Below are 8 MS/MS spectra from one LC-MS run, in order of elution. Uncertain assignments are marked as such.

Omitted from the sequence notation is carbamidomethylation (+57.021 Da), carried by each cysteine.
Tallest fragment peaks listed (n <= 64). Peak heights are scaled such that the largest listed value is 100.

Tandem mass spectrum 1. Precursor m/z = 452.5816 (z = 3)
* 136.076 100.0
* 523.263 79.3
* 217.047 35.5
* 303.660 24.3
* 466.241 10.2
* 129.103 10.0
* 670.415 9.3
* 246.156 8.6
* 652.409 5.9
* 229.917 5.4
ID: KIIVDTYGGYAR
Confidence: very likely
PTMs: none
Matched intensity: 74%
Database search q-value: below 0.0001
Labelled peaks: y2 = 246.16, y4 = 466.24, y5 = 523.26, b6 = 670.42, b6-H2O = 652.41, immonium Y = 136.08

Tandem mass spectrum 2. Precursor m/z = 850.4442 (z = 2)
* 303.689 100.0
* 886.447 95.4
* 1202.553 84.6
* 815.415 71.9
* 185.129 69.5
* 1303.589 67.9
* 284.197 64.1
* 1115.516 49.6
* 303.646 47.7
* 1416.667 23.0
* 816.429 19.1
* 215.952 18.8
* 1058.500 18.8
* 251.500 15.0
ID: IAVLTSGGDAPGMNAAVR
Confidence: very likely
PTMs: none
Matched intensity: 73%
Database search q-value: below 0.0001
Labelled peaks: y8 = 815.42, y9 = 886.45, y11 = 1058.50, y12 = 1115.52, y13 = 1202.55, y14 = 1303.59, y15 = 1416.67, b2 = 185.13, b3 = 284.20

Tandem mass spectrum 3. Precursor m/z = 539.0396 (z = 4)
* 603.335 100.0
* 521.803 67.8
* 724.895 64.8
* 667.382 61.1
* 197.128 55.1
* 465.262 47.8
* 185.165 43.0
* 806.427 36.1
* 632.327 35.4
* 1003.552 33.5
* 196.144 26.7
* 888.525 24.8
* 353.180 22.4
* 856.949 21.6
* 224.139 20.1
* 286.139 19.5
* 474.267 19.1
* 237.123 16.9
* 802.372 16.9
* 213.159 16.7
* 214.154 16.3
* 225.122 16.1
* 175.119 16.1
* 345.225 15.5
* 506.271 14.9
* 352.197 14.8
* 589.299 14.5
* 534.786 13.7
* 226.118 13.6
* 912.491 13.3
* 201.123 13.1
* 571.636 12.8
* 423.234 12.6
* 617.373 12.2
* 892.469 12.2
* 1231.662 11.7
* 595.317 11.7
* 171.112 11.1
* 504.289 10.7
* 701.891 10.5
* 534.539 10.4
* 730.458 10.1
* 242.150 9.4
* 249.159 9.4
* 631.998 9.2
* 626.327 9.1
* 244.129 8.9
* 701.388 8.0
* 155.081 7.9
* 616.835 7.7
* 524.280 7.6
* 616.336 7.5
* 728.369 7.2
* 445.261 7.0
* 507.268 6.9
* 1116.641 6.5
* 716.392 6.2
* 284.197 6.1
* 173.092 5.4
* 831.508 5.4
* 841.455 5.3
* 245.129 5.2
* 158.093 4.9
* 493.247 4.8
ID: VDFSNTIIIM(ox)TSNLGATALR
Confidence: toss-up
Labelled peaks: y1 = 175.12, b9 = 1003.55, y1-NH3 = 158.09, precursor-H2O 4+ = 534.54, precursor-NH3 4+ = 534.79
Apparently also in the isolation window: LVAVDIDGTLLNSKR (3+), giving b2 = 213.16, b3 = 284.20, y4 = 504.29, y5 = 617.37, y6 = 730.46, y7 = 831.51, y8 = 888.53, y10 = 1116.64, y11 = 1231.66

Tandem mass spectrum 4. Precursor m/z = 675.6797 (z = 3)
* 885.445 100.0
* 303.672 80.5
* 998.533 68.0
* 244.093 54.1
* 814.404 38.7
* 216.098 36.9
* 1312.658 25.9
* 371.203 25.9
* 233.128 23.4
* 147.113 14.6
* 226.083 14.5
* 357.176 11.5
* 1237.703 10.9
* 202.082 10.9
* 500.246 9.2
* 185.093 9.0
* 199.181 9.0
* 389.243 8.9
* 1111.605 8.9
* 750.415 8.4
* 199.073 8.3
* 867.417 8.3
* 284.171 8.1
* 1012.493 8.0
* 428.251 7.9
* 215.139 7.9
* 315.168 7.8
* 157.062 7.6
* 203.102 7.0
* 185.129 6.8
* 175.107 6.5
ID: NEDQLLSNIIASQVESHK
Confidence: near certain
PTMs: none
Matched intensity: 65%
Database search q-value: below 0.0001
Labelled peaks: y1 = 147.11, y2 = 284.17, y3 = 371.20, y4 = 500.25, y7 = 814.40, y8 = 885.45, y9 = 998.53, y10 = 1111.61, b2 = 244.09, b2-H2O = 226.08, a2 = 216.10, int(IA) = 185.13, int(SN) = 202.08, int(LSN) = 315.17, int(DQL) = 357.18, int(LLSN) = 428.25

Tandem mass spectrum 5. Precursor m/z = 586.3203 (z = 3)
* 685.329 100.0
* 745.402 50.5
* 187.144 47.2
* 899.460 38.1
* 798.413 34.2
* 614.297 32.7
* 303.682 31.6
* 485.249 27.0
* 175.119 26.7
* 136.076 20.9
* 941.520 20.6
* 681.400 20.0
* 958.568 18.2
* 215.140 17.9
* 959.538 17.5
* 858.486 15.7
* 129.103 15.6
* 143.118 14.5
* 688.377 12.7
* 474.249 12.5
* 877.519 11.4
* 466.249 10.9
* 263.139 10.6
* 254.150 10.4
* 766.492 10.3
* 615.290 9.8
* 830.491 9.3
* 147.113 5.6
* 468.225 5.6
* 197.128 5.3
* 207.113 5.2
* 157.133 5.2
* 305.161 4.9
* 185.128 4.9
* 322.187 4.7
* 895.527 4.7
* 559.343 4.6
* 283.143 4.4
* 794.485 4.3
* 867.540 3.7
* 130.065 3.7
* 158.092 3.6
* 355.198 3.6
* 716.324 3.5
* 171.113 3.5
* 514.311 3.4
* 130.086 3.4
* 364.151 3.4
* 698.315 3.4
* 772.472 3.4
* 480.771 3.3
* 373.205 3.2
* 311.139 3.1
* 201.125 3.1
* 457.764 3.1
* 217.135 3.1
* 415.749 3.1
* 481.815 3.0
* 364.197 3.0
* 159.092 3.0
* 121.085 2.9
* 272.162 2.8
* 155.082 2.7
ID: M(ox)RVALTGLTIAEYFR
Confidence: near certain
PTMs: oxidation on M1
Matched intensity: 75%
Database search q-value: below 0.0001
Labelled peaks: y1 = 175.12, y2 = 322.19, y3 = 485.25, y4 = 614.30, y5 = 685.33, y6 = 798.41, y7 = 899.46, b4 = 474.25, b6 = 688.38, b7 = 745.40, b7 2+ = 373.21, b8 = 858.49, b9 = 959.54, y1-NH3 = 158.09, y2-NH3 = 305.16, y3-NH3 = 468.23, b7-CH4SO = 681.40, b7-H2O 2+ = 364.20, b8-CH4SO = 794.49, b9-H2O = 941.52, a8 = 830.49, int(VA-CO) = 143.12, int(AL-CO) = 157.13, int(VA) = 171.11, int(AL) = 185.13, int(LT-CO) = 187.14, int(LT-H2O) = 197.13, int(LT) = 215.14, int(LTG-H2O) = 254.15, int(LTG) = 272.16, int(YF-CO) = 283.14, int(YF) = 311.14, int(AEY) = 364.15, immonium Y = 136.08

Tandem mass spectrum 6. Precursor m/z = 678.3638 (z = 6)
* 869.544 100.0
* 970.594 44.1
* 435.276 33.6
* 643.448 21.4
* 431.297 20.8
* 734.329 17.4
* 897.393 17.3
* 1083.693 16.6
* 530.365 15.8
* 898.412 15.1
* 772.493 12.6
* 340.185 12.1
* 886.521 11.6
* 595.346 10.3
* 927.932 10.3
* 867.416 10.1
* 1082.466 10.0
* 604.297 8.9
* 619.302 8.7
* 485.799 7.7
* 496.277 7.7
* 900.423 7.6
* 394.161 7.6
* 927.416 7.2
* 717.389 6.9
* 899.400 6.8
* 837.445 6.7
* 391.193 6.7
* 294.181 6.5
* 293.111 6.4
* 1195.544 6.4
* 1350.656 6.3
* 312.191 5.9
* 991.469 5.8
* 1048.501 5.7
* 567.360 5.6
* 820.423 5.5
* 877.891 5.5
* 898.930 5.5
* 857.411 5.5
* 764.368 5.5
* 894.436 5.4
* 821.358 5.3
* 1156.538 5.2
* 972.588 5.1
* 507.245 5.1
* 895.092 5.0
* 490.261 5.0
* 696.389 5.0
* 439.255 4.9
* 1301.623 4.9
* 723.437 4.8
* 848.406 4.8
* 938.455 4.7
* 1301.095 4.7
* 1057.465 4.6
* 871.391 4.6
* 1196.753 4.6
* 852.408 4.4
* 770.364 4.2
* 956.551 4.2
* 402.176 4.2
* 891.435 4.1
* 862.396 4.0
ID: AVVGGNAFSHESGIHQDGFLKNPLTYEIITPELVGVKK
Confidence: toss-up
Labelled peaks: y4 = 431.30, y5 = 530.37, y6 = 643.45, y7 = 772.49, y8 = 869.54, y8 2+ = 435.28, y9 = 970.59, y9 2+ = 485.80, y11 = 1196.75, b12 = 1156.54, b13-H2O = 1195.54, int(YE) = 293.11, int(PLT-H2O) = 294.18, int(PLT) = 312.19, int(PEL) = 340.19, int(TYE) = 394.16, int(PELV) = 439.26, int(PELVG) = 496.28, int(LTYE) = 507.25, int(PELVGV) = 595.35, int(PLTYE) = 604.30

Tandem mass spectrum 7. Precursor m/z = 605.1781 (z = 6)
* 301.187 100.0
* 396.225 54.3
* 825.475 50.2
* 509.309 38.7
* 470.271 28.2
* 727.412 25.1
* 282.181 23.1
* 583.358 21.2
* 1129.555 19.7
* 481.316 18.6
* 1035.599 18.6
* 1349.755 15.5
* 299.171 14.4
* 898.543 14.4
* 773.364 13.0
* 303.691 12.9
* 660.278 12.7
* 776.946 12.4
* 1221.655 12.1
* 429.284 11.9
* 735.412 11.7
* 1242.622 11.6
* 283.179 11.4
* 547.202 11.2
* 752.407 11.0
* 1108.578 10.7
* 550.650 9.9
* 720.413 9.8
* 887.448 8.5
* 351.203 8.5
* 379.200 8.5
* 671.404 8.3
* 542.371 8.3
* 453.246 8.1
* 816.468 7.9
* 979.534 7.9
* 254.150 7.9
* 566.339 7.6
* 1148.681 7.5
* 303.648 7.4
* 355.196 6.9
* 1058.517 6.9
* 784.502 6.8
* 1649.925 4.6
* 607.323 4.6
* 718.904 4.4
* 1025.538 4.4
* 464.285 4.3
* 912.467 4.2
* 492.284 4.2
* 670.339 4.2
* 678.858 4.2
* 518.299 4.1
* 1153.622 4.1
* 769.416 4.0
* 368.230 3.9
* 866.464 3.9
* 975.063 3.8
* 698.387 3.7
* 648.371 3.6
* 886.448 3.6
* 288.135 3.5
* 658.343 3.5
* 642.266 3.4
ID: IISGSEADIKVGNALPLANIPVGTFIHNIELKPGK
Confidence: very likely
PTMs: none
Matched intensity: 60%
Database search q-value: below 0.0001
Labelled peaks: y3 = 301.19, y4 = 429.28, y5 = 542.37, y6 = 671.40, y7 = 784.50, y8 = 898.54, y9 = 1035.60, y9 2+ = 518.30, y10 = 1148.68, y11 2+ = 648.37, y13 2+ = 727.41, y14 2+ = 776.95, y15 = 1649.93, y15 2+ = 825.48, y15 3+ = 550.65, b7 = 658.34, b8 = 773.36, b9 = 886.45, y3-H2O = 283.18, y10-NH3 2+ = 566.34, y13-NH3 2+ = 718.90, y15-H2O 2+ = 816.47, b12-NH3 = 1153.62, int(PVG) = 254.15, int(ALP) = 282.18, int(NAL) = 299.17, int(PVGT) = 355.20, int(NALP) = 396.23, int(PLANI) = 509.31

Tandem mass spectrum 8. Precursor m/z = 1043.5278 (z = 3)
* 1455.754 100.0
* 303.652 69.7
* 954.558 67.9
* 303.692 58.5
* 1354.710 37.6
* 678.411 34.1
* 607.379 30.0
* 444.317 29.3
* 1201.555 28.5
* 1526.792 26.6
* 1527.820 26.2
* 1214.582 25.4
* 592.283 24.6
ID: QNIKTDGSIEDLSNSATDGDLYIAYALIK
Confidence: very likely
PTMs: none
Matched intensity: 68%
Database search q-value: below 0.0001
Labelled peaks: y4 = 444.32, y5 = 607.38, y6 = 678.41, y8 = 954.56, y12 = 1354.71, y13 = 1455.75, y14 = 1526.79, b11 = 1201.56, b11-H2O 2+ = 592.28

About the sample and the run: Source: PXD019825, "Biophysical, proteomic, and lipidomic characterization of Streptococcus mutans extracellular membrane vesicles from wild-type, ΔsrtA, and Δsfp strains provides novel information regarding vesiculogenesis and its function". organism=Streptococcus mutans serotype C. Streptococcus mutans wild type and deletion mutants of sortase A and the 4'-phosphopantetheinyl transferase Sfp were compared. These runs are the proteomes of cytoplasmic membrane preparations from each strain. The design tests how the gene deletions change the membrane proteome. Experimental condition: material: cytoplasmic membrane; medium: Terleckyj defined medium; genotype: wild type. Proteins were cut into peptides with trypsin. Instrument used: Q Exactive HF.